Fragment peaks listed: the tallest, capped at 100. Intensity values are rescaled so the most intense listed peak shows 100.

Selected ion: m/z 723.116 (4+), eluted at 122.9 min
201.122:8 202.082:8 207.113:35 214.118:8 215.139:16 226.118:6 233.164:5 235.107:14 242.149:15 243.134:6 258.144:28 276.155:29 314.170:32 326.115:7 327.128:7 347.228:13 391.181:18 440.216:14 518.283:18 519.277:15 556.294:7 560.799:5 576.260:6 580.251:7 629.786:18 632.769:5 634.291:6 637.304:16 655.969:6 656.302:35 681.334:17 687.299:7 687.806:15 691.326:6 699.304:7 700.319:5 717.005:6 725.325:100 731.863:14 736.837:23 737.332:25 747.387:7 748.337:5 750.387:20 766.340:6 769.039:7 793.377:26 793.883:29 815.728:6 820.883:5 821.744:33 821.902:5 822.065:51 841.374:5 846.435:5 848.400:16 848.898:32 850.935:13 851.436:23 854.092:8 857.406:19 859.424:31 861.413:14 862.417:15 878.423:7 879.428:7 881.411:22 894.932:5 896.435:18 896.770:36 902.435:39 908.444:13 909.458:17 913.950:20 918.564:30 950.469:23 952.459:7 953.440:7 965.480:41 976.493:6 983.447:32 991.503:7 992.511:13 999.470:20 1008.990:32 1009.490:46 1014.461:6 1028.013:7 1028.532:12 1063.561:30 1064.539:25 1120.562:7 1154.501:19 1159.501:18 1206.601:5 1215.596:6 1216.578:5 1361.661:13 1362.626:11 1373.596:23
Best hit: ALELSANHNILQIVDVC[+57.0215]HDVEKDEK (prob. 0.99)
Chemical formula: C123H201N35O43S
Theoretical neutral mass: 2888.4338 Da
Bond coverage: 18 of 24
Source protein: Probable ATP-dependent RNA helicase DDX5 (DDX5, P17844)
Position in protein: 304-328
Organism: Homo sapiens
Fragment matches: 902.435 y23^3; 821.744 y21^3; 848.898 y14-NH3^2; 314.170 b3; 859.424 y22^3; 1063.561 b10; 276.155 y2; 793.883 y13^2 iso1; 258.144 y2-H2O; 793.377 y13^2; 736.837 y12^2; 950.469 b9; 1373.596 y11; 999.470 y8; 913.950 y15^2; 857.406 y14^2; 391.181 y3; 629.786 y10^2; 1159.501 y9; 848.400 y14-H2O^2; 519.277 y4; 862.417 y7; 580.251 y9^2; 747.387 y6; 769.039 y19^3; 687.299 y11^2

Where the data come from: The sample was prepared from Homo sapiens. Recorded for this sample: strain: K562; treatment: none (nuclear proteome); extract: nuclear extract, FASP digest; method: label-free, SAX fractionation; fraction: SAX pH 4. Spectra were acquired by HCD fragmentation.